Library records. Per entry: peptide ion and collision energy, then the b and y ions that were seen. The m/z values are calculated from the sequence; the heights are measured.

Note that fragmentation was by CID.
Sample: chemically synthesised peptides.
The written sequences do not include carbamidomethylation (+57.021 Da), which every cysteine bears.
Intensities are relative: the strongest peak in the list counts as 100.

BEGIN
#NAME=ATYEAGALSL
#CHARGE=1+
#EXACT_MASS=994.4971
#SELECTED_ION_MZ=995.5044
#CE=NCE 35
Ion m/z	Intensity	Annotation
460.277	2	y5
465.198	4	b4
531.314	8	y6
536.235	3	b5
593.257	4	b6
660.356	4	y7
664.294	38	b7
777.378	100	b8
823.420	6	y8
864.410	58	b9
END

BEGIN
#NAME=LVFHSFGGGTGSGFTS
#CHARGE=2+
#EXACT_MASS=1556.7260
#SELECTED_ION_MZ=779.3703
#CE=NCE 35
Ion m/z	Intensity	Annotation
354.166	2	y3
497.287	3	b4
498.219	5	y5
555.241	13	y6
574.280	1	b12++
584.319	7	b5
602.791	8	b13++
656.289	9	y7
673.294	15	y14++
676.325	29	b14++
713.310	30	y8
722.828	3	y15++
726.849	100	b15++
731.388	23	b6
770.332	74	y9
788.409	9	b7
827.353	21	y10
845.430	10	b8
902.452	11	b9
974.421	3	y11
1003.500	22	b10
1060.521	14	b11
1061.453	10	y12
1147.553	22	b12
1198.512	3	y13
1204.575	15	b13
1345.581	5	y14
1351.643	36	b14
END

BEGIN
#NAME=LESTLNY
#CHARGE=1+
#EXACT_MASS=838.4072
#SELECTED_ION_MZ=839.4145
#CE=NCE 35
Ion m/z	Intensity	Annotation
243.134	5	b2
296.124	14	y2
330.166	11	b3
409.208	15	y3
431.214	17	b4
510.256	22	y4
544.298	100	b5
597.288	42	y5
658.341	100	b6
726.330	2	y6
END

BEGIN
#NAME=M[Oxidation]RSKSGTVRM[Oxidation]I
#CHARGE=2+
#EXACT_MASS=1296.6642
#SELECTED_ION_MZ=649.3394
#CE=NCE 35
Ion m/z	Intensity	Annotation
435.238	9	y3
510.274	1	b9++
519.271	1	b4
575.822	22	y10++
583.792	100	b10++
863.440	6	b8
END